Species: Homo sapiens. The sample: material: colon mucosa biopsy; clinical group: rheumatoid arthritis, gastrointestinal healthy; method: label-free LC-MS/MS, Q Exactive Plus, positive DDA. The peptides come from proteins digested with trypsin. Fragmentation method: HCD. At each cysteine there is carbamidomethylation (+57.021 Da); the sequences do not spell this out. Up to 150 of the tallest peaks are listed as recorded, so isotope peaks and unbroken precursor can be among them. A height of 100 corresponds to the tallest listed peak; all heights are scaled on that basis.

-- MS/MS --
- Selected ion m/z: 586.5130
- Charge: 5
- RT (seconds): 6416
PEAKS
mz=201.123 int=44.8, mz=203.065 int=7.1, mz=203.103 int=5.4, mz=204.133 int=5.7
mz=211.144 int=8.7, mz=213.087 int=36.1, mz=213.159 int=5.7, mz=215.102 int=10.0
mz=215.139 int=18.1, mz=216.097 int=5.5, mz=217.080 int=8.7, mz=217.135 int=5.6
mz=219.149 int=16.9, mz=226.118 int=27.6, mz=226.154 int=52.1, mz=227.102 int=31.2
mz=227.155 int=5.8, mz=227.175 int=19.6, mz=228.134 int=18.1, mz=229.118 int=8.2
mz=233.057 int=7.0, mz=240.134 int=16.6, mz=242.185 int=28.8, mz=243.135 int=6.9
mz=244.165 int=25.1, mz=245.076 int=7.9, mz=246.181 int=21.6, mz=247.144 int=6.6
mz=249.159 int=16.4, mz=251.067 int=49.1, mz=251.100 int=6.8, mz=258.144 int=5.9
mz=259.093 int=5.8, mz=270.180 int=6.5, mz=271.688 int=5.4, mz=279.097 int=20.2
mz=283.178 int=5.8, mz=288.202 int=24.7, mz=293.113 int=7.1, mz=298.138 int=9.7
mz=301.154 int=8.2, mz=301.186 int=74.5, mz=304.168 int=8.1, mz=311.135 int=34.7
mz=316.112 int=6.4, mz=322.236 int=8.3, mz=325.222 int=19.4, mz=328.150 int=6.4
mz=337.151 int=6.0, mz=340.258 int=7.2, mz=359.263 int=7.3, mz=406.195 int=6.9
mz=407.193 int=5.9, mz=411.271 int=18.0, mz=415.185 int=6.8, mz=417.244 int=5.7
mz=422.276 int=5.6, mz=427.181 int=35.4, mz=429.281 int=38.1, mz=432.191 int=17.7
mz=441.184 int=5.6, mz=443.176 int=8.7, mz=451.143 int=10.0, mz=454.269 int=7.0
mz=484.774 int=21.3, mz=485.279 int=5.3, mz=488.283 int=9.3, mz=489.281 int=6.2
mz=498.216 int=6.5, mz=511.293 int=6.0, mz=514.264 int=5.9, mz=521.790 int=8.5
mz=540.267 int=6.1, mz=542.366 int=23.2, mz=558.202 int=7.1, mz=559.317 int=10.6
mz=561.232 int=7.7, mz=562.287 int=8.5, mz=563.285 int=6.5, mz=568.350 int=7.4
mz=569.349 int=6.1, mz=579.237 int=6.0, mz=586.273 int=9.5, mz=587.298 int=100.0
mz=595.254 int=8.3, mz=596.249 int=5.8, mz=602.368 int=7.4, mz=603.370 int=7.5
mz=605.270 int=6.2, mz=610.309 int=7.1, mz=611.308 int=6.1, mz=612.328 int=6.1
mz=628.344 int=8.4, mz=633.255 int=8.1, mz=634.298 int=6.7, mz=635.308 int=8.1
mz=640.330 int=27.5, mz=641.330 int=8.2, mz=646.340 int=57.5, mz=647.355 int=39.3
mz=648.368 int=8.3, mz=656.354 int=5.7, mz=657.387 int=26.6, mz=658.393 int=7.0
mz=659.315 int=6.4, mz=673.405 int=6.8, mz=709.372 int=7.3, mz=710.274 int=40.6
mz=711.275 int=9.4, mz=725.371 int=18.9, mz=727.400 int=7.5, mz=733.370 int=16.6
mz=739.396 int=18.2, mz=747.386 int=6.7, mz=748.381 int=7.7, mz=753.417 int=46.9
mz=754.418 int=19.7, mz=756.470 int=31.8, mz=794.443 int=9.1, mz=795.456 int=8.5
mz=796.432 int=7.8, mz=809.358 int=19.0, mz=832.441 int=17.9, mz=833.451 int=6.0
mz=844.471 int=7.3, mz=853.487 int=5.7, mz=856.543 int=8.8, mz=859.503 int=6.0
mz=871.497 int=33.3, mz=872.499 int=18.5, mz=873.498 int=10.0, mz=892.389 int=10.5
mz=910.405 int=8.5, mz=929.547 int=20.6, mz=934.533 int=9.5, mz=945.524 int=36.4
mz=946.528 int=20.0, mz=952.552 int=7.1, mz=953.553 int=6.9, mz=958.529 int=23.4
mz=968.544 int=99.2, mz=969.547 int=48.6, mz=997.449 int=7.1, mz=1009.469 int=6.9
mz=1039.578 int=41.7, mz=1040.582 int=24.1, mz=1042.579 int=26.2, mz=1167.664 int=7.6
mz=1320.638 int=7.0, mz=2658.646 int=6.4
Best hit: MKGDYDVTVPKVEGEIKAPDVDIKGPK
Chance of being right: 0.99
PTMs: none
Monoisotopic mass: 2927.5314 Da
Bonds covered: 16 of 26
Protein: Neuroblast differentiation-associated protein AHNAK (AHNAK, Q09666)
Protein positions: 1465-1491
Neutral mass: 2927.529 Da
Order not shown by the fragments: M1-D4, P10-I16, P26-K27
Marked peaks: 244.165 = y2, 301.186 = y3, 429.281 = y4, 542.366 = y5, 271.688 = y5^2, 657.387 = y6, 756.470 = y7, 871.497 = y8, 968.544 = y9, 484.774 = y9^2, 1039.578 = y10, 1167.664 = y11, 432.191 = b4, 595.254 = b5, 710.274 = b6, 809.358 = b7, 910.405 = b8, 1009.469 = b9, 226.154 = y2-H2O, 283.178 = y3-H2O, 411.271 = y4-H2O, 853.487 = y8-H2O, 511.293 = y10-H2O^2, 892.389 = b8-H2O, 316.112 = EGE internal, 325.222 = VPK internal, 415.185 = VEGE internal, 427.181 = PDVD internal, 451.143 = GDYD internal, 454.269 = PKVE internal, 540.267 = PDVDI internal, 640.330 = PKVEGE internal, 227.155 = y2-H2O+i, 485.279 = y9^2+i, 641.330 = PKVEGE internal+i, 658.393 = y6+i, 711.275 = b6+i, 872.499 = y8+i, 873.498 = y8+2i, 969.547 = y9+i, 1040.582 = y10+i